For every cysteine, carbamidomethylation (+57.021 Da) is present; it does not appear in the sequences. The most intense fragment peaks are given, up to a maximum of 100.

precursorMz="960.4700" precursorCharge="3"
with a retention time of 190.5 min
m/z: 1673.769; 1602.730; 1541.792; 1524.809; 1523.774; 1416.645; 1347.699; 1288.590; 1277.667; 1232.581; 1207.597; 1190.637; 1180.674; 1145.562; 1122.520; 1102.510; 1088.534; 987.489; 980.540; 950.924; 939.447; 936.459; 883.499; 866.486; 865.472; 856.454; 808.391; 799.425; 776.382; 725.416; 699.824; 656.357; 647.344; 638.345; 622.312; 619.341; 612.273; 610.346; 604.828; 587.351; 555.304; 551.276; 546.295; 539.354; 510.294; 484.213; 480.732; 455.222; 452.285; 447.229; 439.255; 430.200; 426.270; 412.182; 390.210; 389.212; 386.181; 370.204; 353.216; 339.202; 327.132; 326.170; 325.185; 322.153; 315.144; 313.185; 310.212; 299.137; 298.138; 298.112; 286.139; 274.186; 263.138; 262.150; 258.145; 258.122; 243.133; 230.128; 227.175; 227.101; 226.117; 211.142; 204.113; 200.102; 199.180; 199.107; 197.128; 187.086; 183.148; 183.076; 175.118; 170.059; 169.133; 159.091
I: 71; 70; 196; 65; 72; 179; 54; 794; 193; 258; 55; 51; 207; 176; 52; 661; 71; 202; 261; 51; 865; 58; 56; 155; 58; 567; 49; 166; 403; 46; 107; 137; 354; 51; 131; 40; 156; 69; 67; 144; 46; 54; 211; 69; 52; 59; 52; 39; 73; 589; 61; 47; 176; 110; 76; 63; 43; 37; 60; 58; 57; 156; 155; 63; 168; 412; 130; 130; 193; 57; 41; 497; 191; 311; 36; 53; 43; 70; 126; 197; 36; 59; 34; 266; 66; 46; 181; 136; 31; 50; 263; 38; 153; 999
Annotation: 175.118: y1; 262.150: y2; 390.210: y3; 447.229: y4; 546.295: y5; 647.344: y6; 776.382: y7; 939.447: y8; 1102.510: y9; 1288.590: y10; 1416.645: y11; 1602.730: y12; 1673.769: y13; 227.175: b2; 656.357: b7; 866.486: b9; 980.540: b10; 1277.667: b13; 430.200: y4-NH3; 699.824: y11-H2O 2+; 353.216: b4-H2O; 452.285: b5-H2O; 638.345: b7-H2O; 199.180: a2; 183.148: internal-PI-CO; 199.107: internal-EP-CO; 211.142: internal-PI; 227.101: internal-EP; 230.128: internal-AW-CO; 258.122: internal-AW; 258.145: internal-LGS; 286.139: internal-VGE; 298.138: internal-PEA; 299.137: internal-YY-CO; 315.144: internal-WQ; 325.185: internal-PIN; 327.132: internal-YY; 386.181: internal-AWQ; 412.182: internal-NPEA; 484.213: internal-PEAW; 551.276: internal-PINPE; 612.273: internal-PEAWQ; 622.312: internal-PINPEA; 159.091: immonium W
Top candidate: LLGSVGEPINPEAWQWYYETVGQSR
Conf.: firm
Chemical formula: C132H191N33O40
Theoretical neutral mass: 2878.3926 Da
Intensity explained: 60%
Cleavages seen: 17 of 24
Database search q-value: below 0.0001
Protein's organism: Pseudomonas aeruginosa
Neutral mass: 2878.388 Da
Residues the ladder does not order: G3-E7, P8-I9, P11-E12

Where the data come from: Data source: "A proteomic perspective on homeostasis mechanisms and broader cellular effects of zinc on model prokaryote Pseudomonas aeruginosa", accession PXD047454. The sample material stems from Pseudomonas aeruginosa PAO1. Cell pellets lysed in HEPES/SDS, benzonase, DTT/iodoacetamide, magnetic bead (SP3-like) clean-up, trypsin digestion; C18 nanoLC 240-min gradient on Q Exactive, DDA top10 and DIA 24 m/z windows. Recorded for this sample: material: cells; medium: M9 minimal medium; time: 16 h (mid-log phase). The proteins underwent trypsin digestion. MS/MS acquired on Q Exactive.